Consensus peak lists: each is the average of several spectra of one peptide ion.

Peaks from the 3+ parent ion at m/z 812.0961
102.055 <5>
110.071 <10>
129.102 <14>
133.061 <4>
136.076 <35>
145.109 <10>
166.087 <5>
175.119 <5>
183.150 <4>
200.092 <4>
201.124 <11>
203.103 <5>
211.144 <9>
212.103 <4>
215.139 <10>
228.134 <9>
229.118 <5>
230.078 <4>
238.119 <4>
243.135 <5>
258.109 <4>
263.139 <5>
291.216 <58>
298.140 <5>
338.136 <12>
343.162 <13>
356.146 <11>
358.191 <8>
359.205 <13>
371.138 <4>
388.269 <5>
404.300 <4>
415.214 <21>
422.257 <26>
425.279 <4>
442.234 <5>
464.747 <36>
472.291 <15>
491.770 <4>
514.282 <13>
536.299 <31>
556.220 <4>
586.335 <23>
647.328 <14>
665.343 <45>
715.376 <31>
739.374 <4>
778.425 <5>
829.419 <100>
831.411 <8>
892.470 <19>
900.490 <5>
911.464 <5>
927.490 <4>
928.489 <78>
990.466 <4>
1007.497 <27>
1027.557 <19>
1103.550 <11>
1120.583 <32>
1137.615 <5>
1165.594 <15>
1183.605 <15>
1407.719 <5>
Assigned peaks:
- 291.22: y1
- 422.26: y2
- 536.30: y3
- 665.34: y4
- 778.43: y5
- 892.47: y6
- 1007.50: y7
- 1120.58: y8
- 1407.72: y11
- 359.21: b2
- 472.29: b3
- 586.34: b4
- 715.38: b5
- 829.42: b6
- 928.49: b7
- 1027.56: b8
- 647.33: y4-H2O
- 990.47: y7-NH3
- 1103.55: y8-NH3
- 911.46: b7-NH3
- 1183.61: b10-H2O
- 900.49: a7
- 201.12: int. SI
- 215.14: int. IE-CO
- 228.13: int. LN
- 229.12: int. DL
- 230.08: int. DN
- 243.14: int. IE
- 343.16: int. DLN
- 442.23: int. ENVV
- 102.06: E immonium
- 145.11: tag ion
Proposed peptide: (+144.10)-VDLNENVVSSILDNIENMK(+144.10) [0.99]
Elemental formula: C98[13C]6H176N26[15N]2O36S

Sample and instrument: In terms of species, the sample is from Plasmodium falciparum. Fragmentation technique: HCD.